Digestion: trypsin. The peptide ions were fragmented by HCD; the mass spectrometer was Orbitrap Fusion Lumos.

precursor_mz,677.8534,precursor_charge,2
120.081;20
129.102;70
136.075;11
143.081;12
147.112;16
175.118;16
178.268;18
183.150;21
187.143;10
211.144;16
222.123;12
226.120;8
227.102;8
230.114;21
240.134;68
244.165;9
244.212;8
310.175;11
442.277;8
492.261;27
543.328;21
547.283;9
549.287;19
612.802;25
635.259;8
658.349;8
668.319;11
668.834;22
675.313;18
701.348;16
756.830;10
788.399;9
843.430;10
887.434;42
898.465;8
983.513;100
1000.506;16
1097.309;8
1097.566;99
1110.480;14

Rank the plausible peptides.
EKPLWYDIYK 0.99

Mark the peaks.
  129.10 y1-H2O
  136.08 immonium Y
  147.11 y1
  240.13 b2-H2O
  310.18 y2
  549.29 y8^2
  675.31 internal PLWYD
  701.35 y5
  788.40 internal PLWYDI
  887.43 y6
  1000.51 y7
  1097.57 y8

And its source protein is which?
Small ribosomal subunit protein mS23 (Mrps23, Q8VE22), residues 27 to 36.